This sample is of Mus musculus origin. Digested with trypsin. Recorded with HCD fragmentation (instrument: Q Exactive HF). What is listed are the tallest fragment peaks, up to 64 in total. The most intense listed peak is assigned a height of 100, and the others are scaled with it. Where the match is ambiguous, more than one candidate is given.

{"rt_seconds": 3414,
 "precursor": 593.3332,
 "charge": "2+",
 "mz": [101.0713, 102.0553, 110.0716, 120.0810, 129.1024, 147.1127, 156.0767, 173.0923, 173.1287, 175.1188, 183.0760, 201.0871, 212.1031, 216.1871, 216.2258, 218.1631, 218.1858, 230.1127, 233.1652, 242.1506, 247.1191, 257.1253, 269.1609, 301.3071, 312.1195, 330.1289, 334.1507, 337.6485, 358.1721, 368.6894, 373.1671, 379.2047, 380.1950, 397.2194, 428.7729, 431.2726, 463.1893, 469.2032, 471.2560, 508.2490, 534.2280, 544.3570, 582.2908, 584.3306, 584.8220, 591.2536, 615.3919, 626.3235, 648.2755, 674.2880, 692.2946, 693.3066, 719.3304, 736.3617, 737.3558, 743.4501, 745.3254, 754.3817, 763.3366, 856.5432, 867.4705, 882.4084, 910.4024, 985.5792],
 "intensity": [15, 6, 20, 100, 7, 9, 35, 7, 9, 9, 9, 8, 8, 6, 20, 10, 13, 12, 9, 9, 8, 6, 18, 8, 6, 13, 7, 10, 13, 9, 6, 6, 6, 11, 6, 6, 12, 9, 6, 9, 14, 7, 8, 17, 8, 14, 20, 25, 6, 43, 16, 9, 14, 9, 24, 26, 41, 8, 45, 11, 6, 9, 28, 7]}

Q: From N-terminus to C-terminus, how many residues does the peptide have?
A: It contains 10 residues.

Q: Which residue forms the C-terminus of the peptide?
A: Residue: lysine (K).

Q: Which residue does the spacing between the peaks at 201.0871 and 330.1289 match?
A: For a gap of 129.0418, the match is glutamate (E), with residue mass 129.0426.

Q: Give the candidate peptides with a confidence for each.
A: EAEIQALRQK
Probability correct: 99%

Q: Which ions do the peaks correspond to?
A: 147.1127 is y1 | 431.2726 is y3 | 544.3570 is y4 | 615.3919 is y5 | 743.4501 is y6 | 856.5432 is y7 | 428.7729 is y7²⁺ | 985.5792 is y8 | 201.0871 is b2 | 330.1289 is b3 | 129.1024 is y1-H2O | 183.0760 is b2-H2O | 312.1195 is b3-H2O | 102.0553 is a1 | 173.0923 is a2 | 584.3306 is prec-H2O²⁺ | 584.8220 is prec-NH3²⁺ | 101.0713 is imm. Q

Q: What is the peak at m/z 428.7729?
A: m/z 428.7729: y7²⁺, the last 7 residues (IQALRQK), charge 2+.

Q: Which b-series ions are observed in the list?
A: b2 and b3.

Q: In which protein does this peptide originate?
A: Neurofilament medium polypeptide (Nefm, P08553), residues 128 to 137.